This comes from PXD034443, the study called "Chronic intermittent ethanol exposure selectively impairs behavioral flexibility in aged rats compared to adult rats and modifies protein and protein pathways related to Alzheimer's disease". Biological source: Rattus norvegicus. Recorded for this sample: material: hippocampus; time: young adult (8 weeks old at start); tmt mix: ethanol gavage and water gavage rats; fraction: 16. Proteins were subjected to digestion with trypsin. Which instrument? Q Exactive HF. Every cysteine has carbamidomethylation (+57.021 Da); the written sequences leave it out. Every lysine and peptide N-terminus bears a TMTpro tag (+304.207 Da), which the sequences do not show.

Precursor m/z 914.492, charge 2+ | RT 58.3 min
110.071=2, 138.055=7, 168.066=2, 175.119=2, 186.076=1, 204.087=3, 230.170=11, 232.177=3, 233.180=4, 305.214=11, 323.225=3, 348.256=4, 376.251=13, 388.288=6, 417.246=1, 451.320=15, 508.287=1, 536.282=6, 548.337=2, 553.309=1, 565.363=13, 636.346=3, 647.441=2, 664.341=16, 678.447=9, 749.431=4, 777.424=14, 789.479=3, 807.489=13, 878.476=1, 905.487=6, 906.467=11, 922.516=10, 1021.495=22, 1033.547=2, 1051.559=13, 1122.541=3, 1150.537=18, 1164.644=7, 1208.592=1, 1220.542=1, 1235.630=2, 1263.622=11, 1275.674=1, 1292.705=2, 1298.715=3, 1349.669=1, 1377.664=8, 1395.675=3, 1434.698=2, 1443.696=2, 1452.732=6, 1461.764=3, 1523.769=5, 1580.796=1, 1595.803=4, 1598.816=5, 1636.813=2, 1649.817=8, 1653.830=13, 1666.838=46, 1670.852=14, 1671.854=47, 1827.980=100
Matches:
1) ACQIEDELNK (prob. 99%)
Mods: only the fixed ones; Calculated mass: 1826.9693 Da; Share of listed intensity explained: 63%; Cleavages seen: 9 of 9; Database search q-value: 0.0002; Organism: Rattus norvegicus; Neutral mass: 1826.969 Da
Peak identities:
110.071=2 ?, 138.055=7 ?, 168.066=2 ?, 175.119=2 ?, 186.076=1 ?, 204.087=3 ?, 230.170=11 ?, 232.177=3 ?, 233.180=4 ?, 305.214=11 whole tag, 323.225=3 ?, 348.256=4 a1, 376.251=13 b1, 388.288=6 ?, 417.246=1 ?, 451.320=15 y1, 508.287=1 a2, 536.282=6 b2, 548.337=2 y2-NH3, 553.309=1 ?, 565.363=13 y2, 636.346=3 a3, 647.441=2 ?, 664.341=16 b3, 678.447=9 y3, 749.431=4 a4, 777.424=14 b4, 789.479=3 y4-H2O, 807.489=13 y4, 878.476=1 a5, 905.487=6 precursor-H2O++, 906.467=11 b5, 922.516=10 y5, 1021.495=22 b6, 1033.547=2 y6-H2O, 1051.559=13 y6, 1122.541=3 a7, 1150.537=18 b7, 1164.644=7 y7, 1208.592=1 ?, 1220.542=1 ?, 1235.630=2 a8, 1263.622=11 b8, 1275.674=1 y8-NH3, 1292.705=2 y8, 1298.715=3 ?, 1349.669=1 a9, 1377.664=8 b9, 1395.675=3 ?, 1434.698=2 ?, 1443.696=2 ?, 1452.732=6 y9, 1461.764=3 ?, 1523.769=5 ?, 1580.796=1 ?, 1595.803=4 ?, 1598.816=5 ?, 1636.813=2 ?, 1649.817=8 ?, 1653.830=13 ?, 1666.838=46 ?, 1670.852=14 ?, 1671.854=47 ?, 1827.980=100 precursor